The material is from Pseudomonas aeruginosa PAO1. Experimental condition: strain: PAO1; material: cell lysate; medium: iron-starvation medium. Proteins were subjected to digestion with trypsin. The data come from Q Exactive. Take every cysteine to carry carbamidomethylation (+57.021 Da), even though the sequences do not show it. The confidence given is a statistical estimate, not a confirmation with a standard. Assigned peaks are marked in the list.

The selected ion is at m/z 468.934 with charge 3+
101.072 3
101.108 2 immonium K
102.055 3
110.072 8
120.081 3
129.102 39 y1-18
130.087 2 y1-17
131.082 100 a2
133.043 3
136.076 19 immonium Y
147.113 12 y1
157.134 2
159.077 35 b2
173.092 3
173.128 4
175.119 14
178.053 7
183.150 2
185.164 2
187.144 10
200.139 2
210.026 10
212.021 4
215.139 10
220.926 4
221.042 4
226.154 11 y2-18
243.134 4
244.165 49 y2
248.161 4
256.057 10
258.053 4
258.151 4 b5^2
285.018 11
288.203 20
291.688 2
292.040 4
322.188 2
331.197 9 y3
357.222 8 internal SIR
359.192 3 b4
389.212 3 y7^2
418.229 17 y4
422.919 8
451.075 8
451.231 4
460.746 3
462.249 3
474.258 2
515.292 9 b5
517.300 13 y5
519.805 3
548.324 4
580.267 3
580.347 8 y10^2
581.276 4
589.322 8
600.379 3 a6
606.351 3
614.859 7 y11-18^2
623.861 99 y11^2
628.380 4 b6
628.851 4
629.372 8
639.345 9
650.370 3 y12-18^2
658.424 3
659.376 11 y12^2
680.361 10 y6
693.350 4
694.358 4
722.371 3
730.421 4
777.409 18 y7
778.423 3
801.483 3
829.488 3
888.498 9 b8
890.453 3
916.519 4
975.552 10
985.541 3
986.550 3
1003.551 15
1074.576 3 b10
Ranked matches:
  SASIRIPYVSSPK - almost certain, 99%
Theoretical neutral mass: 1403.7773 Da
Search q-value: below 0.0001
Protein's organism: Pseudomonas aeruginosa